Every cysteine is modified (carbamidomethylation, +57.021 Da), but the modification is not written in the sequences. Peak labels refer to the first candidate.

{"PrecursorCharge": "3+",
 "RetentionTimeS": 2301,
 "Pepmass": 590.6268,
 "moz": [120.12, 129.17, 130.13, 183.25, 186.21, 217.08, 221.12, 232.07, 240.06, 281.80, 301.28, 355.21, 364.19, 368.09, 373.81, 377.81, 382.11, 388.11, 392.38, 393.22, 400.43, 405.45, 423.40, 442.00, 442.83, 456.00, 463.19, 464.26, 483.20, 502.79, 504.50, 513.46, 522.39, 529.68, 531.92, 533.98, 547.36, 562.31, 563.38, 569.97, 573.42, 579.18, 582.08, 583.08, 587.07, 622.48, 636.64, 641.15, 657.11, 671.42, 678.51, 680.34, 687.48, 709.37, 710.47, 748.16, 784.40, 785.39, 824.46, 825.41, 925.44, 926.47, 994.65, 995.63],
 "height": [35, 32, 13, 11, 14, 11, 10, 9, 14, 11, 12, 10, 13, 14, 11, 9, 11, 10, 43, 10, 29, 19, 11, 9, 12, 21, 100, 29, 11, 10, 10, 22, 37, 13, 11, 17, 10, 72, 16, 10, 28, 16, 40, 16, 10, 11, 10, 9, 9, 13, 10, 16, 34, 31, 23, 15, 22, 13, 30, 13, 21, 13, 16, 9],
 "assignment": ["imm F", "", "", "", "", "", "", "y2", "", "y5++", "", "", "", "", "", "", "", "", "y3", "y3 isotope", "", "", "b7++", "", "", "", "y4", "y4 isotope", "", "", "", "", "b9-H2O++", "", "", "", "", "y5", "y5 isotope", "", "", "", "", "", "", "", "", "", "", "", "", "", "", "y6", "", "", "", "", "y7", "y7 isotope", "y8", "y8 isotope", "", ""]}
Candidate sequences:
  EKKPNTFTDFVACGR (firm, 99%)
Precursor error: +1.1 ppm
Bond coverage: 7 of 14
Measured neutral mass: 1768.859 Da
Order not fixed by the main ion series: E1-F7, G14-R15

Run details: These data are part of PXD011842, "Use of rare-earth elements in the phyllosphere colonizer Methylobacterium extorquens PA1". The sample derives from Methylorubrum extorquens PA1. Recorded for this sample: strain: PA1; material: bacterial cells. Peptides were generated by digestion with trypsin. Note that the data were acquired on Orbitrap Fusion with HCD fragmentation. Expect fragment mass errors of up to 0.5 m/z.